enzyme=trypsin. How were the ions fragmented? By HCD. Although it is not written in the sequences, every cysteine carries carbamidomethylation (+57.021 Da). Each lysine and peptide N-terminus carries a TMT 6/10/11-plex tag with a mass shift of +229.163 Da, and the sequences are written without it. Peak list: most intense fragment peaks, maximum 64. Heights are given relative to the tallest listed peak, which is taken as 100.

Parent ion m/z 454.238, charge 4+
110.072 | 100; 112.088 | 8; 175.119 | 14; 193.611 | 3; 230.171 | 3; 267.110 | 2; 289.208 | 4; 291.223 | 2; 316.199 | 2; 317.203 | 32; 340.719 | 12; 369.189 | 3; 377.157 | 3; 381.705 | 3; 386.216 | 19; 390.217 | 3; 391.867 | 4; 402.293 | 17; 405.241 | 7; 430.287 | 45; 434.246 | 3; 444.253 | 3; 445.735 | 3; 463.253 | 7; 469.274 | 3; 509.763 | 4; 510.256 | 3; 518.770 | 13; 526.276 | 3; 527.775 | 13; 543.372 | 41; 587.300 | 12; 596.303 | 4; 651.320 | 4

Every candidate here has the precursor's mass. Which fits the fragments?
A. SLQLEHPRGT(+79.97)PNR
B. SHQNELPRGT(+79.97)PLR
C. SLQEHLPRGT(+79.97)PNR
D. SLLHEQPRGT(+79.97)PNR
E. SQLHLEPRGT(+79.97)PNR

SLLHEQPRGT(+79.97)PNR, labeled D. Match counts for b and y ions: 6 for A, 2 for B, 6 for C, 9 for D and 5 for E.

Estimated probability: 0.99
Labelled peaks: imm(H) 110.07, b2 430.29, b3 543.37, b1 317.20, y3 386.22, a2 402.29, y1 175.12, y9-H3PO4^2+ 518.77, b4^2+ 340.72, y10-H3PO4^2+ 587.30, imm(R-NH3) 112.09, b5^2+ 405.24, a1 289.21, tag ion 230.17, y5-H3PO4 526.28, y3-NH3 369.19, y3^2+ 193.61, b6^2+ 469.27, y7-H3PO4^2+ 390.22, int HE 267.11